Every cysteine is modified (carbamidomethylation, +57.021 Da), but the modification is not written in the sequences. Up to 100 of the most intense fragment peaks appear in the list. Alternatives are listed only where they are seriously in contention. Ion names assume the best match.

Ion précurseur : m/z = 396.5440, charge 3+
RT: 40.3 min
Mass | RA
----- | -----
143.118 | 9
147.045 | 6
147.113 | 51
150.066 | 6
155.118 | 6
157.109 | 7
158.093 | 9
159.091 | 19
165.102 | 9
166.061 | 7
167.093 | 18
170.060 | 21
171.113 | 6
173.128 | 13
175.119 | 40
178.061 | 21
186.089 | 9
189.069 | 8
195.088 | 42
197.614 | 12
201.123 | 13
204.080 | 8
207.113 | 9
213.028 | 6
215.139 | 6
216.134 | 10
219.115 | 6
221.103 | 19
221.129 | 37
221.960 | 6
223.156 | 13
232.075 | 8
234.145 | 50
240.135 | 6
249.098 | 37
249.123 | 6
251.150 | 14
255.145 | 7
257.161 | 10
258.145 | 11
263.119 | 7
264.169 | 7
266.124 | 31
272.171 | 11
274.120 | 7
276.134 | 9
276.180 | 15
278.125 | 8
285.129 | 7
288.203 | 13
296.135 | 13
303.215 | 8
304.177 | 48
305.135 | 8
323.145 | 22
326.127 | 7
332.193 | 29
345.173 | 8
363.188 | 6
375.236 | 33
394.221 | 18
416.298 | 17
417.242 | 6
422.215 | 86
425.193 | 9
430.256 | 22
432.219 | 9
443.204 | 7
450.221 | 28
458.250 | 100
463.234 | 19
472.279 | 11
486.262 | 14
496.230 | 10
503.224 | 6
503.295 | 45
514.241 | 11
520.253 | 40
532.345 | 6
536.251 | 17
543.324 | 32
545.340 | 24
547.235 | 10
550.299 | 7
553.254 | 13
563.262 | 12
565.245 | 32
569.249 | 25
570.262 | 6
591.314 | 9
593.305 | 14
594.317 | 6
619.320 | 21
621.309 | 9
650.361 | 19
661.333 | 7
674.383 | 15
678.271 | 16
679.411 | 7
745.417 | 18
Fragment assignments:
mz,ion
147.113,y1
195.088,b2
545.340,y4
745.417,y6
167.093,a2
416.298,y3
674.383,y5
296.135,b3
514.241,b5
496.230,b5-H2O
425.193,b4-H2O
278.125,b3-H2O
303.215,y2
264.169,y4-H2O 2+
443.204,b4
Top hit: GHTFAEELRK
Probability: 99%
Not ruled out: -
Calculated mass: 1186.6095 Da; Precursor mass error: +0.6 ppm; Matched intensity: 15%; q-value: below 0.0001; Neutral mass: 1186.610 Da
Likely co-fragmented peptide: RFPGYDSESK (3+, m/z 395.86): y2 234.145, b2 304.177, y3 363.188, y4 450.221, b4 458.250, y5 565.245

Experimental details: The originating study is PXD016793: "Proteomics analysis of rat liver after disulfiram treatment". The sample under study is from Rattus norvegicus. The sample: strain: Sprague-Dawley; material: liver; treatment: none (standard diet alone); dose: 0 mg/kg body weight; medium: standard diet; time: 12 weeks. Digestion enzyme: trypsin. The instrument in this experiment was Q Exactive; ions were fragmented by HCD.